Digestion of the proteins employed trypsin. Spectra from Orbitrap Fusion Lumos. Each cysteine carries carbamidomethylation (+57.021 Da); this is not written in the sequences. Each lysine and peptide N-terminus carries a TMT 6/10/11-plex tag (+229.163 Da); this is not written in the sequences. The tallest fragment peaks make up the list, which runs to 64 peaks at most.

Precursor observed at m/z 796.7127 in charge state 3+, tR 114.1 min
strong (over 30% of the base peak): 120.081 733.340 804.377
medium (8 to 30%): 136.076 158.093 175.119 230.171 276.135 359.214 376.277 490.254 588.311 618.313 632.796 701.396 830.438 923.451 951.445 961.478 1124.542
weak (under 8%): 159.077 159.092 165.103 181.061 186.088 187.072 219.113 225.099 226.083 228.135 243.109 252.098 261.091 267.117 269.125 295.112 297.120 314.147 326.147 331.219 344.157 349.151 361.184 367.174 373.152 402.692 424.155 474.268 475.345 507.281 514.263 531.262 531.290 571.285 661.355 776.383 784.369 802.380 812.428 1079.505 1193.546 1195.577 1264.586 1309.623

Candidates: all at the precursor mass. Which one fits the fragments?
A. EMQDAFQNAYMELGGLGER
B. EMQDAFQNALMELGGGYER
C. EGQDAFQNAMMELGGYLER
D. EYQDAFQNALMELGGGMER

A, i.e. EMQDAFQNAYMELGGLGER. The counts of b and y ions that match are 20 for A, 13 for B, 2 for C and 2 for D.

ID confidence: 99%
Annotated peaks:
| m/z | ion |
|---|---|
| 120.08 | immonium F |
| 136.08 | immonium Y |
| 158.09 | y1-NH3 |
| 159.08 | internal DA-CO |
| 175.12 | y1 |
| 186.09 | internal NA |
| 187.07 | internal DA |
| 219.11 | internal AF |
| 228.14 | internal LGG |
| 230.17 | intact tag |
| 243.11 | internal QN |
| 261.09 | internal ME |
| 267.12 | internal YM-CO |
| 276.14 | internal FQ |
| 295.11 | internal YM |
| 314.15 | internal QNA |
| 331.22 | a1 |
| 344.16 | y3-NH3 |
| 349.15 | internal NAY |
| 359.21 | b1 |
| 361.18 | y3 |
| 424.16 | internal YME |
| 474.27 | y4 |
| 490.25 | b2 |
| 514.26 | y5-NH3 |
| 531.29 | y5 |
| 571.29 | y6-NH3 |
| 588.31 | y6 |
| 618.31 | b3 |
| 701.40 | y7 |
| 733.34 | b4 |
| 776.38 | a5 |
| 784.37 | y14-NH3++ |
| 804.38 | b5 |
| 812.43 | y8-H2O |
| 830.44 | y8 |
| 923.45 | a6 |
| 951.45 | b6 |
| 961.48 | y9 |
| 1079.51 | b7 |
| 1124.54 | y10 |
| 1193.55 | b8 |
| 1195.58 | y11 |
| 1264.59 | b9 |
| 1309.62 | y12 |